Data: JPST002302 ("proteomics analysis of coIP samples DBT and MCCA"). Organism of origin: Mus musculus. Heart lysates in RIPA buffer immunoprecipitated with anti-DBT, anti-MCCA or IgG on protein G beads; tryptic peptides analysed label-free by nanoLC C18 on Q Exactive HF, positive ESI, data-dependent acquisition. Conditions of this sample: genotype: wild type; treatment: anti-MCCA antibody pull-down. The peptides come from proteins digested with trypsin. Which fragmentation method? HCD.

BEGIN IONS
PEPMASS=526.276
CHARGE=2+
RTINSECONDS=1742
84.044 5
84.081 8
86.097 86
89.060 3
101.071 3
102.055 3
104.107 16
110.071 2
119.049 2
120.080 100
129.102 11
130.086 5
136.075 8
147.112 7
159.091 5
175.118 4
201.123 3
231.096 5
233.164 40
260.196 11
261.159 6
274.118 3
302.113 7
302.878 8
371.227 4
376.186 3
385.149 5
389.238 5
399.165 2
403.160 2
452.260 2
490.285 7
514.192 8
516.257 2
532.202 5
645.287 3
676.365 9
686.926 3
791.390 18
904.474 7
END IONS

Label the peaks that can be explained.
mz,ion
84.044,imm E-H2O
84.081,imm K-NH3
86.097,imm L/I
102.055,imm E
120.080,imm F
129.102,y1-H2O
130.086,y1-NH3
147.112,y1
159.091,imm W
231.096,internal TE
233.164,a2
260.196,y2
261.159,b2
274.118,internal DW-CO
302.113,internal DW
371.227,y3-H2O
376.186,b3
385.149,internal DWT-H2O
389.238,y3
403.160,internal DWT
490.285,y4
532.202,internal DWTE
676.365,y5
791.390,y6
904.474,y7

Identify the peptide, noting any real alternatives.
FLDWTELK
Reliability: 99%

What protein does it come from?
Supervillin (Svil, Q8K4L3), residues 1635 to 1642.

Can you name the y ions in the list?
y1, y2, y3, y4, y5, y6 and y7.